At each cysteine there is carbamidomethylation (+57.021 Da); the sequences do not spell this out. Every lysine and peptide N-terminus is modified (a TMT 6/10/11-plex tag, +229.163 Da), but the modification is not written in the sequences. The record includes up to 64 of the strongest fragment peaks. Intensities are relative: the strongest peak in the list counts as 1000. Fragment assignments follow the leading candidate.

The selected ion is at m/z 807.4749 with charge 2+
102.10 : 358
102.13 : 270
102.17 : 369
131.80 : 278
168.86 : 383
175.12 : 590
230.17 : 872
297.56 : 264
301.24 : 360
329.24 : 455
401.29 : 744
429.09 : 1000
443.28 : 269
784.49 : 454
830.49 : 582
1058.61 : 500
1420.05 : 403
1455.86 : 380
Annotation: 175.12: y1 +R | 401.29: y3 +LI | 329.24: b1 +V | 443.28: b2 +N | 784.49: b5 +ILD | 301.24: a1 | 230.17: whole tag
Plausible peptides:
1) VNILDVASGDLIR (high, 90%)
Mods: only the fixed ones
Error: +0.1 ppm
Bonds covered: 5 of 12
Protein match: Transducin beta-like protein 3 (Tbl3, Q5U2W5)
Residues: 47-59
Measured neutral mass: 1612.935 Da

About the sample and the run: The sample derives from Rattus norvegicus. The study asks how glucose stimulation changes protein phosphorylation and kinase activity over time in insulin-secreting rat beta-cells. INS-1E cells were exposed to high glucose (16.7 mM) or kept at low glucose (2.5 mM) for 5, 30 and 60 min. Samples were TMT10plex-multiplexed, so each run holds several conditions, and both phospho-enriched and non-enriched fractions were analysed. Conditions of this sample: strain: INS-1E; material: cell lysate; medium: Krebs-Ringer bicarbonate HEPES buffer; multiplexed conditions: high glucose 16.7 mM and low glucose 2.5 mM at 5, 30 and 60 min. Digest: trypsin. Recorded on LTQ Orbitrap Elite.